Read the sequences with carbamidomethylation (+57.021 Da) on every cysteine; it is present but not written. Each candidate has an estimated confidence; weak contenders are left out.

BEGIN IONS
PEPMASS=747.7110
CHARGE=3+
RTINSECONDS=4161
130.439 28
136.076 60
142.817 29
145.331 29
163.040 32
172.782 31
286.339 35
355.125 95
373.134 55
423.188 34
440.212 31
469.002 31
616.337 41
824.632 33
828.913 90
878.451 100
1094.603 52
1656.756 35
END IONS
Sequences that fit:
1) EDQIVYFDHGAYIITDTIK | highly likely
Modified residues: none
Formula: C103H153N23O33
Calculated monoisotopic mass: 2240.1001 Da
Mass error: +4.9 ppm
Share of listed intensity explained: 59%
Bonds covered: 5 of 18
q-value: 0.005
From protein: DNA, SC011 (AO090011000362, Q2U0N8)
Location: 613-631
Organism: Aspergillus oryzae
Residues the ladder does not order: E1-Q3, Y6-D8, G10-K19
What each peak is: 1094.603 [y10]; 616.337 [y11++ +H]; 828.913 [y14++ +YFD]; 878.451 [y15++ +V]; 373.134 [b3 +EDQ]; 355.125 [b3-H2O]; 136.076 [Y immonium]

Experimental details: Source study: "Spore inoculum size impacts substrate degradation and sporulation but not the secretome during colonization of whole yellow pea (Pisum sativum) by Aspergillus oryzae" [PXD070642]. Organisms in this study: Lathyrus oleraceus and Aspergillus oryzae RIB40. The study asks how spore inoculum size affects solid-state fermentation of whole yellow pea by Aspergillus oryzae, grown for 7 days. Aqueous extracts of colonized peas from different inoculum sizes were compared by secretome proteomics, alongside enzyme assays, colonization, biomass loss and sporulation. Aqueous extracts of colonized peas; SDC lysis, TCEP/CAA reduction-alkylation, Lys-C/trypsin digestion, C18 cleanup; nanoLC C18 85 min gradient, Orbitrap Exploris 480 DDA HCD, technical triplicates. Sample details: material: aqueous extract of colonized pea; time: 7 days; medium: whole yellow pea (solid-state fermentation). Digestion enzyme: trypsin. The mass spectrometer was Orbitrap Exploris 480.